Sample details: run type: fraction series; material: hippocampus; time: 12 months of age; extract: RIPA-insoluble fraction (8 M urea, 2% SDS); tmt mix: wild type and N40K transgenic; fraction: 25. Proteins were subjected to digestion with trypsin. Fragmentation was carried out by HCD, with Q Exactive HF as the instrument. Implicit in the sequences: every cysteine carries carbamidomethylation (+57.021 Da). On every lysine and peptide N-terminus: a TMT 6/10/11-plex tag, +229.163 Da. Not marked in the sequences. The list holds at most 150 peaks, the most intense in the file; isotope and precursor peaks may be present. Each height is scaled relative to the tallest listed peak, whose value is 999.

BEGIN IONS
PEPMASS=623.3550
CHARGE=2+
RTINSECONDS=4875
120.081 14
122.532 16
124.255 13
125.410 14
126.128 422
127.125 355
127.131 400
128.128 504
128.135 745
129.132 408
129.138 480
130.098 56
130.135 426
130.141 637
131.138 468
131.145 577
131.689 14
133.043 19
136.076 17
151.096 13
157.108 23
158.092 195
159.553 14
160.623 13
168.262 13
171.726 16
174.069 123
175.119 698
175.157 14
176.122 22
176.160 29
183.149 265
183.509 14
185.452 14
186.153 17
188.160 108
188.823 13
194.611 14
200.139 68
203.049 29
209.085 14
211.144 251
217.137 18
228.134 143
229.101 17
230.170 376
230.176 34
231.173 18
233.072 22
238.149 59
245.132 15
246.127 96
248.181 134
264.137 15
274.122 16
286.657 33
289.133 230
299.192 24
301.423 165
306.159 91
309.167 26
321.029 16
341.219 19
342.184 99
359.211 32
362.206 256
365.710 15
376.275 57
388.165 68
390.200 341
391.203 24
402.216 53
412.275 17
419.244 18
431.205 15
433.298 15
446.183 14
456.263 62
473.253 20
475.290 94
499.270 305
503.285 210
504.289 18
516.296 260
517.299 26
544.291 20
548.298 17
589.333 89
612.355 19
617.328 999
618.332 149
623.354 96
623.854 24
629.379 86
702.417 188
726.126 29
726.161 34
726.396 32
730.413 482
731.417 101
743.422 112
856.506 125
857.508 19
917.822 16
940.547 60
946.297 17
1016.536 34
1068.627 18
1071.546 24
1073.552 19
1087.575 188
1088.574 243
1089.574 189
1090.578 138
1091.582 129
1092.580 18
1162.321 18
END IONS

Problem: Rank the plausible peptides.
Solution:
1. CINIPLMR	high

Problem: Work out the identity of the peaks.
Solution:
617.33 → b(3)
128.14 → tag reporter
175.12 → y(1)
130.14 → tag reporter
131.15 → tag reporter
128.13 → tag reporter
730.41 → b(4)
129.14 → tag reporter
131.14 → tag reporter
130.14 → tag reporter
126.13 → tag reporter
129.13 → tag reporter
127.13 → tag reporter
230.17 → cleaved tag
127.13 → tag reporter
390.20 → b(1)
499.27 → y(4)-NH3
183.15 → internal-IP-CO
516.30 → y(4)
362.21 → a(1)
211.14 → internal-IP
289.13 → y(2)-NH3
503.29 → b(2)
158.09 → y(1)-NH3
702.42 → a(4)
618.33 → b(3) iso1
228.13 → internal-IN
856.51 → y(7)
743.42 → y(6)
731.42 → b(4) iso1
342.18 → internal-PLM
623.35 → precursor 2+
475.29 → a(2)
306.16 → y(2)
589.33 → a(3)
629.38 → y(5)
200.14 → internal-IN-CO
940.55 → b(6)
402.22 → y(3)-NH3
726.40 → y(6)-NH3
517.30 → y(4) iso1
623.85 → precursor 2+ iso1
391.20 → b(1) iso1
157.11 → y(1)-H2O
176.12 → y(1) iso1
133.04 → imm C(cam)
341.22 → internal-INI
612.36 → y(5)-NH3
857.51 → y(7) iso1
231.17 → cleaved tag iso1
504.29 → b(2) iso1
217.14 → internal-LM-CO
419.24 → y(3)
245.13 → internal-LM